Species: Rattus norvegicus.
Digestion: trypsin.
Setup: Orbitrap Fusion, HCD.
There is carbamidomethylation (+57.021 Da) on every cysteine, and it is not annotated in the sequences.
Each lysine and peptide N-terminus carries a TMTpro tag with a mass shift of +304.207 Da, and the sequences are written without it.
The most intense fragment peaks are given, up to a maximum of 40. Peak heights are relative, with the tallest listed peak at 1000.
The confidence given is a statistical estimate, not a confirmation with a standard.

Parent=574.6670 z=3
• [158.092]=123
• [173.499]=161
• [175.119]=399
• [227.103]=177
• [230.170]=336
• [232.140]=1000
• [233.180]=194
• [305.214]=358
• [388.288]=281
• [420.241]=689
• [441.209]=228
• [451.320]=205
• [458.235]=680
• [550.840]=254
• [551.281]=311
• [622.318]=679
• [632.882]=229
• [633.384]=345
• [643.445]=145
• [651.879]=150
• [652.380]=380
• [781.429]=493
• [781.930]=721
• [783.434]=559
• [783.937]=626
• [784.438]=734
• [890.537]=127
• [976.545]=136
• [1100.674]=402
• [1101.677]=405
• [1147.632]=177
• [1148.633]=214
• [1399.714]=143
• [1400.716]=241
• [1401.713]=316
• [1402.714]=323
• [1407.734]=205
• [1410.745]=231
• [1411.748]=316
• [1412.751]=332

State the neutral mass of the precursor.
Take the m/z, subtract 1.00728, multiply what remains by 3, and you get 1720.979 Da.

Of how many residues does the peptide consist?
Residue count: 10.

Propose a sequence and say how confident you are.
DMAPLKPEGR
Match probability: 0.99

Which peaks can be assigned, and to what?
232.140: y2, 420.241: b1, 458.235: y4, 622.318: b3, 1101.677: y7 M+1, 1100.674: y7, 175.119: y1, 305.214: intact tag, 633.384: b6^2 M+1, 551.281: b2, 550.840: y7^2, 632.882: b6^2, 441.209: y4-NH3, 651.879: y9^2, 643.445: PLK internal, 890.537: y5, 158.092: y1-NH3

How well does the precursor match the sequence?
The m/z calculates to 574.6670, so the error is 0.0 ppm.

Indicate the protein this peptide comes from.
Rab3 GTPase-activating protein catalytic subunit (Fragments) (Rab3gap1, P69735), residues 404 to 413; the same sequence is also encoded elsewhere (other genes: 1).

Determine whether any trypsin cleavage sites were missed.
There are none.